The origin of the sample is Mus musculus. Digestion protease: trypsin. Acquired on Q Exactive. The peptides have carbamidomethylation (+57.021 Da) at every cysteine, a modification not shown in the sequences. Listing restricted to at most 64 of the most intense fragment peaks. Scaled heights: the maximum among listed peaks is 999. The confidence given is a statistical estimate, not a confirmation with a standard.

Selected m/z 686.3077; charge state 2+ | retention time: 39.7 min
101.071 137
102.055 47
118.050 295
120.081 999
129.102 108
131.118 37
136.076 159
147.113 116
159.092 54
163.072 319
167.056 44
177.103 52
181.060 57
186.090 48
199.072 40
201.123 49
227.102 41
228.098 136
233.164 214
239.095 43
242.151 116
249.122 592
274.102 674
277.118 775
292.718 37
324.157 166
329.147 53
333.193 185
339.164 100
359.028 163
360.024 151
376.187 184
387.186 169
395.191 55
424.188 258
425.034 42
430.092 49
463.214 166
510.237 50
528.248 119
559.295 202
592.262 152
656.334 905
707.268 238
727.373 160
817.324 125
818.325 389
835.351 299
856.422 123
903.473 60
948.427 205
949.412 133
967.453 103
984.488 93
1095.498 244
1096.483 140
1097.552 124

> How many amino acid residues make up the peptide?
12 amino acid residues.

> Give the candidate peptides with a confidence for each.
* FEFIQDESGGDK - 0.99

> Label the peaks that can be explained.
| m/z | ion |
|---|---|
| 101.071 | imm. Q |
| 102.055 | imm. E |
| 120.081 | imm. F |
| 129.102 | y1-H2O |
| 147.113 | y1 |
| 242.151 | internal-IQ |
| 249.122 | a2 |
| 274.102 | internal-ESG |
| 277.118 | b2 |
| 376.187 | y4 |
| 424.188 | b3 |
| 463.214 | y5 |
| 592.262 | y6 |
| 817.324 | y8-H2O |
| 818.325 | y8-NH3 |
| 835.351 | y8 |
| 948.427 | y9 |
| 1095.498 | y10 |

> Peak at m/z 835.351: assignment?
The peak at m/z 835.351 is y8: the last 8 residues (QDESGGDK), charge 1+.

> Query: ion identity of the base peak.
m/z 120.081: imm. F, the immonium ion of phenylalanine.

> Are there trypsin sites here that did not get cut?
It has none.

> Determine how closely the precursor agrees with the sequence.
With a calculated m/z of 686.3068, the error comes to +1.3 ppm.